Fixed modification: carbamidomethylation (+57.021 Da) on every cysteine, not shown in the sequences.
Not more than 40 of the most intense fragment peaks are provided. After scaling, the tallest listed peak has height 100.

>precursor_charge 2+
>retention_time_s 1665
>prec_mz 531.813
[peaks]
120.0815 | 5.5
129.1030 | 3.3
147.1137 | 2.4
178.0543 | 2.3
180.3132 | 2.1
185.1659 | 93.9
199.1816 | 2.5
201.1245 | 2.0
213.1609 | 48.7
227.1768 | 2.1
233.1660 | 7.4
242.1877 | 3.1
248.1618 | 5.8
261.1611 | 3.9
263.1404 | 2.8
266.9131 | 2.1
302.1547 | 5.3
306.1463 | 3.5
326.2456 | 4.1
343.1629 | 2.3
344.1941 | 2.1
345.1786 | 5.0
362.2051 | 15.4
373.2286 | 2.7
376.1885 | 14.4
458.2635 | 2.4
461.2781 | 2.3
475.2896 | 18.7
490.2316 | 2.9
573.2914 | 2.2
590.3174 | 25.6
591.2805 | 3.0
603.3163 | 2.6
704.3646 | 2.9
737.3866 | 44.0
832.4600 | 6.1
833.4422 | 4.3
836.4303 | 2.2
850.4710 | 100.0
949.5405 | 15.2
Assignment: IVLFDLNTK (confident)
Modified residues: none
Theoretical neutral mass: 1061.6121 Da
Protein's organism: Kuenenia stuttgartiensis
Precursor neutral mass: 1061.611 Da
Residues whose order the peaks leave open: none
Identified fragments:
| m/z | ion |
|---|---|
| 147.1137 | y1 |
| 248.1618 | y2 |
| 362.2051 | y3 |
| 475.2896 | y4 |
| 590.3174 | y5 |
| 737.3866 | y6 |
| 850.4710 | y7 |
| 949.5405 | y8 |
| 213.1609 | b2 |
| 326.2456 | b3 |
| 129.1030 | y1-H2O |
| 344.1941 | y3-H2O |
| 345.1786 | y3-NH3 |
| 458.2635 | y4-NH3 |
| 573.2914 | y5-NH3 |
| 832.4600 | y7-H2O |
| 833.4422 | y7-NH3 |
| 185.1659 | a2 |
| 233.1660 | int LF-CO |
| 261.1611 | int LF |
| 343.1629 | int DLN |
| 376.1885 | int LFD |
| 490.2316 | int FDLN |
| 120.0815 | Imm-F |

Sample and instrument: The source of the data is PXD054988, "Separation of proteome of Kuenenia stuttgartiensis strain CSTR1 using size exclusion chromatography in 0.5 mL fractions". This one is from Candidatus Kuenenia stuttgartensis. The sample: run type: fraction series; strain: CSTR1; material: cell extract; extract: size exclusion fraction F4 (0.5 mL); fraction: F4. The protease here was trypsin. Instrument and fragmentation method: Orbitrap Fusion, HCD.